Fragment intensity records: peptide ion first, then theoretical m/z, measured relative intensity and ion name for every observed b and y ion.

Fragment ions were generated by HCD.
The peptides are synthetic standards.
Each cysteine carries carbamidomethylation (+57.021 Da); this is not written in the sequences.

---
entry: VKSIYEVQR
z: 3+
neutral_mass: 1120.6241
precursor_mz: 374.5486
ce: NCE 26
x: [175.119,201.627,228.171,303.178,315.203,347.680,402.246,428.287,511.785,531.289,591.350,694.352,720.393,807.436,894.468]
int: [23.0,8.0,9.0,68.0,5.0,2.0,100.0,10.0,13.0,85.0,7.0,13.0,10.0,4.0,7.0]
ion: ["y1","y3²⁺","b2","y2","b3","y5²⁺","y3","b4","y8²⁺","y4","b5","y5","b6","y6","y7"]

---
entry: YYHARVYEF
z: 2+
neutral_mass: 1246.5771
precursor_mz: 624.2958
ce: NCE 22
x: [166.086,295.129,327.134,395.703,458.192,461.233,464.193,477.235,535.230,541.756,542.764,557.261,691.331,713.362,784.399,790.399,921.458,953.463,1082.505,1084.521]
int: [9.0,5.0,7.0,1.0,4.0,100.0,19.0,11.0,4.0,72.0,13.0,1.0,4.0,7.0,26.0,8.0,31.0,16.0,11.0,2.0]
ion: ["y1","y2","b2","b6²⁺","y3","y7²⁺","b3","b7²⁺","b4","b8²⁺","y8²⁺","y4","b5","y5","y6","b6","y7","b7","b8","y8"]

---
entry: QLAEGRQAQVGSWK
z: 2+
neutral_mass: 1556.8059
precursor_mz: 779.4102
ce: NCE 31
x: [147.113,242.150,313.187,333.192,420.224,442.230,477.246,491.757,558.799,569.802,576.314,613.318,623.320,655.352,658.839,704.373,706.357,715.381,775.410,783.411,854.448,903.468,982.506,1081.575,1116.591,1138.596,1225.628,1245.633,1316.671,1411.708,1429.755]
int: [66.0,32.0,23.0,98.0,39.0,9.0,100.0,14.0,23.0,10.0,46.0,12.0,9.0,11.0,30.0,13.0,14.0,24.0,11.0,8.0,19.0,11.0,40.0,46.0,26.0,30.0,61.0,17.0,49.0,21.0,12.0]
ion: ["y1","b2","b3","y2","y3","b4","y4","b9²⁺","y10²⁺","b11²⁺","y5","b12²⁺","y11²⁺","b6","y12²⁺","y6","b13²⁺","y13²⁺","y7","b7","b8","y8","b9","b10","y10","b11","b12","y11","y12","b13","y13"]

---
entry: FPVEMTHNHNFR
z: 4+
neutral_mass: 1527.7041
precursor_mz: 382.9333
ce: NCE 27
x: [175.119,245.128,275.469,322.187,344.170,412.699,428.868,436.230,461.219,463.223,528.743,573.289,593.265,642.799,687.332,824.391,925.439]
int: [28.0,6.0,9.0,26.0,15.0,64.0,9.0,37.0,38.0,47.0,46.0,40.0,100.0,72.0,48.0,17.0,16.0]
ion: ["y1","b2","y6³⁺","y2","y5²⁺","y6²⁺","y10³⁺","y3","y11³⁺","y7²⁺","y8²⁺","y4","y9²⁺","y10²⁺","y5","y6","y7"]

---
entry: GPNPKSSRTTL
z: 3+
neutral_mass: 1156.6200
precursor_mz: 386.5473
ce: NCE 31
x: [132.102,155.081,233.150,269.124,396.732,412.722,445.259,463.246,490.298,494.272,502.280,513.770,550.807,577.330,664.362,792.457,889.510]
int: [10.0,12.0,3.0,4.0,13.0,2.0,48.0,5.0,4.0,4.0,14.0,4.0,2.0,17.0,100.0,27.0,13.0]
ion: ["y1","b2","y2","b3","y7²⁺","b8²⁺","y8²⁺","b9²⁺","y4","b5","y9²⁺","b10²⁺","y10²⁺","y5","y6","y7","y8"]

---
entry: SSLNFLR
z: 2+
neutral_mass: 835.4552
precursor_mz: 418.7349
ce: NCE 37
x: [175.071,175.119,288.203,435.271,549.314,662.398,749.430]
int: [22.0,63.0,19.0,37.0,100.0,45.0,11.0]
ion: ["b2","y1","y2","y3","y4","y5","y6"]

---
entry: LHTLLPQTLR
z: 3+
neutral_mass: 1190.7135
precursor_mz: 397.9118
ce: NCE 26
x: [175.119,195.129,251.150,288.203,307.685,338.213,352.198,364.227,389.251,465.282,517.309,578.366,614.362,675.419,803.477]
int: [20.0,2.0,36.0,15.0,100.0,2.0,45.0,3.0,90.0,65.0,63.0,62.0,87.0,3.0,1.0]
ion: ["y1","y3²⁺","b2","y2","y5²⁺","b6²⁺","b3","y6²⁺","y3","b4","y4","b5","y5","b6","b7"]

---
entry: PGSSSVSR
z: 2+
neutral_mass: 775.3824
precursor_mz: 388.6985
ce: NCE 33
x: [155.081,175.119,242.114,262.151,361.219,448.251,535.283,622.315,679.337]
int: [17.0,15.0,4.0,3.0,2.0,10.0,13.0,29.0,100.0]
ion: ["b2","y1","b3","y2","y3","y4","y5","y6","y7"]

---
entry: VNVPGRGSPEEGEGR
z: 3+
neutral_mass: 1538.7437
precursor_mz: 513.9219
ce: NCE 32
x: [175.119,214.119,232.140,313.187,387.175,418.204,547.247,565.763,614.289,654.813,663.823,676.290,720.845,767.416,773.342,917.396]
int: [2.0,32.0,5.0,4.0,2.0,4.0,5.0,5.0,100.0,2.0,30.0,1.0,22.0,1.0,2.0,2.0]
ion: ["y1","b2","y2","b3","y7²⁺","y4","y5","y11²⁺","y12²⁺","b13²⁺","y13²⁺","y6","y14²⁺","b8","y7","y9"]

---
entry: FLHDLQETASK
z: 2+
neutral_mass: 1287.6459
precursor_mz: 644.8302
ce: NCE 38
x: [147.113,234.145,261.160,305.182,398.219,406.230,513.246,514.754,535.272,571.296,626.330,663.331,754.388,776.415,883.431,891.442,984.479,1028.501]
int: [59.0,97.0,7.0,47.0,49.0,47.0,43.0,100.0,26.0,8.0,20.0,20.0,18.0,38.0,17.0,80.0,9.0,29.0]
ion: ["y1","y2","b2","y3","b3","y4","b4","y9²⁺","y5","y10²⁺","b5","y6","b6","y7","b7","y8","b8","y9"]

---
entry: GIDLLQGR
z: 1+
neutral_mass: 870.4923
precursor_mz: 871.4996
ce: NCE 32
x: [175.119,232.140,286.140,360.199,399.224,473.283,512.308,586.367,701.394]
int: [29.0,8.0,29.0,5.0,42.0,6.0,17.0,100.0,5.0]
ion: ["y1","y2","b3","y3","b4","y4","b5","y5","y6"]